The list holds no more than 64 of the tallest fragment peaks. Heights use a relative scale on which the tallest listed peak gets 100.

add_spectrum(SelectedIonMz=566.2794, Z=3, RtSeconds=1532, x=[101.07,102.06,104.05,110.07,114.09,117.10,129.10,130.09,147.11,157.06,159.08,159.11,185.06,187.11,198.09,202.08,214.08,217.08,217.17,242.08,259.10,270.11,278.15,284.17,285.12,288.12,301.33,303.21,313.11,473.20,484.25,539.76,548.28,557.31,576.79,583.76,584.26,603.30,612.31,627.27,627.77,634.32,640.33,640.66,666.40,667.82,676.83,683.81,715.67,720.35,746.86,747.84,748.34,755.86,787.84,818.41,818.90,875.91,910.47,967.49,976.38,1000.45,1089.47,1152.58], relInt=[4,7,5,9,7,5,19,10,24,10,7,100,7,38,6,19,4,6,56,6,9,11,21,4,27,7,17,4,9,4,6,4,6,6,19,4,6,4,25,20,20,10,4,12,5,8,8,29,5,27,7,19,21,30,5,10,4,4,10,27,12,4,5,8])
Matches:
1. SVASEAGQGGTSSFQRK | 0.99
Calculated mass: 1695.8176 Da
Cleavages seen: 10 of 16
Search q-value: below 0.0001
Protein: Elongator complex protein 4 (Elp4, Q9ER73)
Order taken from the database: S1-V2, G10-Q15
Annotated peaks:
* 101.07 = imm Q
* 102.06 = imm E
* 129.10 = y1-H2O+
* 130.09 = y1-NH3+
* 147.11 = y1+
* 159.08 = int. AS
* 159.11 = a2+
* 187.11 = b2+
* 217.08 = int. SE
* 270.11 = int. ASE-H2O
* 288.12 = int. ASE
* 303.21 = y2+
* 484.25 = y9++
* 539.76 = y10-NH3++
* 548.28 = y10++
* 576.79 = y11++
* 603.30 = y12-H2O++
* 612.31 = y12++
* 676.83 = y13++
* 720.35 = y14++
* 746.86 = y15-H2O++
* 755.86 = y15++
* 910.47 = y8+
* 967.49 = y9+
* 1152.58 = y11+

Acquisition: The sample was obtained from Mus musculus. Recorded for this sample: strain: C57BL/10J; extract: SDS lysate, MED FASP LysC and trypsin digest. For digestion, trypsin was used. The mass spectrometer used was Q Exactive HF, with HCD as the fragmentation method.